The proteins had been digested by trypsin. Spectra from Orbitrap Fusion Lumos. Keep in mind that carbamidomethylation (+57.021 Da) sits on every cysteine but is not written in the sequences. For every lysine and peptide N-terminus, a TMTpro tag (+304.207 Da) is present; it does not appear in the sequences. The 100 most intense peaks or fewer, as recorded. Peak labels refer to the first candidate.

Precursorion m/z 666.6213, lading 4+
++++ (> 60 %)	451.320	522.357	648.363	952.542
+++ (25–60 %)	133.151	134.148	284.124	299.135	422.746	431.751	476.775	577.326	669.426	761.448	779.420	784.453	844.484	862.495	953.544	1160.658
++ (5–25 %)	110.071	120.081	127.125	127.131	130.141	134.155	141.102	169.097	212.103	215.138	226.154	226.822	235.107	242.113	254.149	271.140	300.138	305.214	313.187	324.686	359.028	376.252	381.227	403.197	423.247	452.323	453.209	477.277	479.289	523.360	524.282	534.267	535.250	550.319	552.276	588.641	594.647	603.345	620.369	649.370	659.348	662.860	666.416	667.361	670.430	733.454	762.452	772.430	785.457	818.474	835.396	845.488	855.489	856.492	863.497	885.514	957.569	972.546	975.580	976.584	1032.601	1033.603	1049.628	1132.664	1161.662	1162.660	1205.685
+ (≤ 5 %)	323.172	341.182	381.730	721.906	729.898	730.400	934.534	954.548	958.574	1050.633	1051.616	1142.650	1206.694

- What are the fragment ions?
  451.320	y1 +K
522.357	y2 +A
669.426	y3 +F
784.453	y4 +D
855.489	y5 +A
952.542	y6 +P
476.775	y6 2+
1051.616	y7 +V
1205.685	y9 +PG
603.345	y9 2+
376.252	b1 +A
577.326	b4 +GSG
648.363	b5 +A
761.448	b6 +L
862.495	b7 +T
975.580	b8 +L
1032.601	b9 +G
1160.658	b10 +Q
934.534	y6-H2O
844.484	b7-H2O
957.569	b8-H2O
1142.650	b10-H2O
620.369	a5
733.454	a6
1132.664	a10
141.102	internal-PA-CO
169.097	internal-PA
212.103	internal-PN
215.138	internal-LT
242.113	internal-SPG
254.149	internal-PGV
284.124	internal-PAD
299.135	internal-PNS
341.182	internal-SPGV
453.209	internal-PNSPG
552.276	internal-PNSPGV
120.081	immonium F
305.214	intact tag
127.125	reporter
127.131	reporter
130.141	reporter
133.151	reporter
134.148	reporter
134.155	reporter
300.138	internal-PNS isotope
452.323	y1 isotope
477.277	y6 2+ isotope
523.360	y2 isotope
649.370	b5 isotope
670.430	y3 isotope
762.452	b6 isotope
785.457	y4 isotope
845.488	b7-H2O isotope
856.492	y5 isotope
863.497	b7 isotope
953.544	y6 isotope
954.548	y6 2nd isotope
958.574	b8-H2O isotope
976.584	b8 isotope
1033.603	b9 isotope
1161.662	b10 isotope
1162.660	b10 2nd isotope
1206.694	y9 isotope

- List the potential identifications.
  AGSGALTLGQPNSPGVPADFAK
How sure: confident, 99%
Looks chimeric with: RPNLWQITEDHSLINEQLR (4+, m/z 667.36): y5 659.348, y6 772.430, y7 885.514, y8 972.546